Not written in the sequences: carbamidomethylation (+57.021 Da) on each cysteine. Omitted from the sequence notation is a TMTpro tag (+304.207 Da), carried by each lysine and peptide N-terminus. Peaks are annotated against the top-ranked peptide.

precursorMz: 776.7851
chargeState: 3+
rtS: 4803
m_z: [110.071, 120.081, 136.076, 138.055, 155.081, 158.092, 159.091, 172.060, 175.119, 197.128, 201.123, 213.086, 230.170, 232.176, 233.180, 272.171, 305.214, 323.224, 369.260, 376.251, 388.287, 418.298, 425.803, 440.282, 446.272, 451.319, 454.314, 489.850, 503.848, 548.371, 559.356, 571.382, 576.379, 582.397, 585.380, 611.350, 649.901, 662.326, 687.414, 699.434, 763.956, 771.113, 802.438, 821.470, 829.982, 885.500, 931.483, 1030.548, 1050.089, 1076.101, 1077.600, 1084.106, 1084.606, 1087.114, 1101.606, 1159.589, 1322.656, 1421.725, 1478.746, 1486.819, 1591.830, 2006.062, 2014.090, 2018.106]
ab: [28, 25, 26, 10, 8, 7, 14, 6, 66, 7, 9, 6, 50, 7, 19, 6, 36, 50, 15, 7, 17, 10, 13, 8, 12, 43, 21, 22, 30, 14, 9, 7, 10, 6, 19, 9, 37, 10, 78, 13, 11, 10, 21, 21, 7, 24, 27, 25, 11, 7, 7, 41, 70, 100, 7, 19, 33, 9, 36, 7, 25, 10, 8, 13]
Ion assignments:
mz,ion
175.119,y1
446.272,y4
559.356,y5
687.414,y6
802.438,y7
931.483,y8
1030.548,y9
1159.589,y10
1322.656,y11
1421.725,y12
1478.746,y13
1591.830,y14
369.260,b1(2+)
425.803,b2(2+)
454.314,b3(2+)
503.848,b4(2+)
585.380,b5(2+)
649.901,b6(2+)
699.434,b7(2+)
763.956,b8(2+)
821.470,b9(2+)
885.500,b10(2+)
158.092,y1-17
576.379,b5-18(2+)
771.113,precursor-17(3+)
136.076,imm Y
305.214,tag ion
Leading candidate: KLGVYEVEDQITAVR
Reliability: 99%
Other candidates: none
Chemical formula: C92[13C]14H176N22[15N]4O31; Precursor error: -0.5 ppm; Intensity explained: 49%; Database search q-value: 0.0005; Species: Homo sapiens; Precursor neutral mass: 2327.333 Da; Order taken from the database: T12-V14

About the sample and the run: organism=Homo sapiens. Proteins were cut into peptides with trypsin. Instrument and fragmentation method: Orbitrap Exploris 480, HCD.